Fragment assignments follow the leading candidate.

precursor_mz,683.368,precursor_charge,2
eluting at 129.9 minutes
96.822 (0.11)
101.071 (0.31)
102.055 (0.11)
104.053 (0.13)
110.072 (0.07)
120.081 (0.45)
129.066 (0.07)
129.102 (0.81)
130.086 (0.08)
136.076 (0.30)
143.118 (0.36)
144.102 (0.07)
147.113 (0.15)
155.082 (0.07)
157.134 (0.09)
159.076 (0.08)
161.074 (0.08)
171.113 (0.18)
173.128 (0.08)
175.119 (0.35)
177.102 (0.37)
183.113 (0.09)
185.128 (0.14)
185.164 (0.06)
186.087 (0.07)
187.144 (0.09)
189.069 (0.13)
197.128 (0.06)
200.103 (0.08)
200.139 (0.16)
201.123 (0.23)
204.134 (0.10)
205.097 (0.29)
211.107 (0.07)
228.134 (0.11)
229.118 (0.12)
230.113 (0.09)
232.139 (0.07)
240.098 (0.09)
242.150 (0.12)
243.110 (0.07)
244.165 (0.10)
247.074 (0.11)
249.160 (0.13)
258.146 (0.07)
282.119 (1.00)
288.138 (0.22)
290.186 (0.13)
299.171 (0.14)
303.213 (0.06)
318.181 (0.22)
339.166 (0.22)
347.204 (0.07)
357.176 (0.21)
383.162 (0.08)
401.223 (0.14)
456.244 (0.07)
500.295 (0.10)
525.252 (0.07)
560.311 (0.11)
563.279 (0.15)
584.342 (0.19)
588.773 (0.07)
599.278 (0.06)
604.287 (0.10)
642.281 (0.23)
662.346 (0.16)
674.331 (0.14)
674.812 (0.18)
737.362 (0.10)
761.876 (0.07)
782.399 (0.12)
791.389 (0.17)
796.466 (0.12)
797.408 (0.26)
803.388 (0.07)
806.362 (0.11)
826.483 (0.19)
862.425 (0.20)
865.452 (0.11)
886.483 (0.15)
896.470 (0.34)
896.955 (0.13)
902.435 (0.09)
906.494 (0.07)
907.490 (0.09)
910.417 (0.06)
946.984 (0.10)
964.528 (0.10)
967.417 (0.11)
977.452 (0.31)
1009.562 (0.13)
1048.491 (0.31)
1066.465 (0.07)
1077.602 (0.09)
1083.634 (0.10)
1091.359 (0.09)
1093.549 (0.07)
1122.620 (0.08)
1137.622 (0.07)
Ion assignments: 147.113 [y1 +K] | 797.408 [y7] | 896.470 [y8 +V] | 1009.562 [y9 +I] | 1137.622 [y10 +Q] | 229.118 [b2 +EV] | 357.176 [b3 +Q] | 129.102 [y1-H2O] | 130.086 [y1-NH3] | 560.311 [y10-H2O++] | 211.107 [b2-H2O] | 339.166 [b3-H2O] | 102.055 [a1] | 201.123 [a2] | 101.071 [Q immonium] | 104.053 [M immonium]
Proposed sequence: EVQIVTTAM[+31.9898]TLK [toss-up]

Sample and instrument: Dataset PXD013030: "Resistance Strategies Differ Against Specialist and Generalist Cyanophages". Conditions of this sample: organism: Synechococcus; treatment: uninfected. The proteins underwent trypsin digestion. How were the spectra acquired? On Q Exactive, using HCD.